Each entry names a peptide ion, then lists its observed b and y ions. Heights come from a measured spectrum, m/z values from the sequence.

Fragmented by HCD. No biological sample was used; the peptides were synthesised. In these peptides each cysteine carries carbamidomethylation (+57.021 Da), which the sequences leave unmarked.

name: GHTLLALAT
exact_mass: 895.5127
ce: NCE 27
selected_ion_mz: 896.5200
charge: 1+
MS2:
195.088[0.09] "b2"
296.135[0.22] "b3"
409.219[0.32] "b4"
522.303[0.53] "b5"
593.341[1.00] "b6"
702.440[0.01] "y7"
706.425[0.92] "b7"
777.462[0.71] "b8"
$$$$

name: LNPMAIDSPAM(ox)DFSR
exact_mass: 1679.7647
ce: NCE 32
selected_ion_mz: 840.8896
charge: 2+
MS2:
175.119[0.08] "y1"
228.134[0.49] "b2"
262.151[0.06] "y2"
325.187[0.15] "b3"
409.219[0.25] "y3"
420.189[0.04] "y7²⁺"
456.228[0.06] "b4"
463.705[0.03] "y8²⁺"
524.246[0.08] "y4"
527.265[0.21] "b5"
640.349[0.05] "b6"
671.282[0.04] "y5"
727.326[0.51] "y13²⁺"
742.319[0.04] "y6"
784.348[0.01] "y14²⁺"
839.372[0.57] "y7"
842.408[0.01] "b8"
926.404[0.78] "y8"
1041.431[1.00] "y9"
1154.515[0.59] "y10"
1225.552[0.65] "y11"
1356.592[0.14] "y12"
1453.645[0.17] "y13"
$$$$

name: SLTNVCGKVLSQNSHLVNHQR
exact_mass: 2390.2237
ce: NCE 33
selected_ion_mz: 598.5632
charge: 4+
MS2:
175.119[0.20] "y1"
201.123[0.58] "b2"
302.171[0.06] "b3"
303.178[0.13] "y2"
440.236[0.14] "y3"
452.249[0.16] "y7²⁺"
480.253[0.03] "b9²⁺"
495.765[0.06] "y8²⁺"
552.786[0.09] "y9²⁺"
554.279[0.33] "y4"
572.980[0.04] "y15³⁺"
580.311[0.03] "b11²⁺"
613.324[0.04] "b17³⁺"
616.816[0.08] "y10²⁺"
626.323[0.43] "y16³⁺"
653.348[0.52] "y5"
659.346[0.29] "y17³⁺"
660.332[0.68] "y11²⁺"
697.361[0.32] "y18³⁺"
701.361[0.10] "b13²⁺"
716.874[0.49] "y12²⁺"
731.043[1.00] "y19³⁺"
766.432[0.92] "y6"
768.738[0.04] "y20³⁺"
830.456[0.11] "y14²⁺"
858.966[0.44] "y15²⁺"
903.491[0.18] "y7"
938.982[0.44] "y16²⁺"
959.498[0.05] "b9"
988.516[0.18] "y17²⁺"
990.523[0.13] "y8"
1104.566[0.09] "y9"
1319.656[0.08] "y11"
1432.740[0.06] "y12"
$$$$

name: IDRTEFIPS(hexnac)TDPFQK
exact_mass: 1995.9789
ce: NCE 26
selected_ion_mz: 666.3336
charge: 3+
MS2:
147.113[0.05] "y1"
275.171[0.05] "y2"
381.693[0.08] "b6²⁺"
385.219[0.02] "b3"
438.235[0.06] "b7²⁺"
519.293[0.94] "y4"
561.769[0.19] "y8²⁺"
615.310[0.08] "b5"
634.320[0.05] "y5"
735.367[0.04] "y6"
762.378[0.61] "b6"
875.462[1.00] "b7"
1025.479[0.03] "y7"
1122.531[0.32] "y8"
$$$$